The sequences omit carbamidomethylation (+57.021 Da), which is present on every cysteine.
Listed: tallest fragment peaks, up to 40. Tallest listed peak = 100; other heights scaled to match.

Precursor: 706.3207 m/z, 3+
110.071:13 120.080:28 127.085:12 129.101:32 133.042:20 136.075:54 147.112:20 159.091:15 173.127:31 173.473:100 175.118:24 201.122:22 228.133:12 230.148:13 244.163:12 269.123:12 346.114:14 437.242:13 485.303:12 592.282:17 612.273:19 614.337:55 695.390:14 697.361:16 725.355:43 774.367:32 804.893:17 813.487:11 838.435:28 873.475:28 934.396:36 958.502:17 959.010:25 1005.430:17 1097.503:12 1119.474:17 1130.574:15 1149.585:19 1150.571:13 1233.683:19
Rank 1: ERPGDGILCNACCPGWVR
Confidence in the match: firm, 99%
PTMs: only the fixed ones
Elemental formula: C87H137N29O27S3
Theoretical neutral mass: 2115.9401 Da
Matched intensity: 39%
Backbone bonds with an ion: 9 of 17
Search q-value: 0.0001
Neutral mass: 2115.940 Da
Order taken from the database: E1-G6, P14-V17
Fragment assignments:
| m/z | ion |
|---|---|
| 133.042 | imm. C(cam) |
| 159.091 | imm. W |
| 175.118 | y(1) |
| 269.123 | b(2)-17 |
| 346.114 | int(CNA) |
| 592.282 | b(11)^2+ |
| 612.273 | b(6) |
| 614.337 | y(5) |
| 697.361 | a(7) |
| 725.355 | b(7) |
| 774.367 | y(6) |
| 838.435 | b(8) |
| 934.396 | y(7) |
| 1005.430 | y(8) |
| 1119.474 | y(9) |

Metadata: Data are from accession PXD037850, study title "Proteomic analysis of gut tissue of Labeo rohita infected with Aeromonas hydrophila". Taxonomy: Labeo rohita. Experimental condition: material: intestine tissue; treatment: vehicle (PBS injection); time: 48 hours post infection. Digestion protease: trypsin. For these measurements the instrument was Orbitrap Fusion and fragmentation was done by HCD.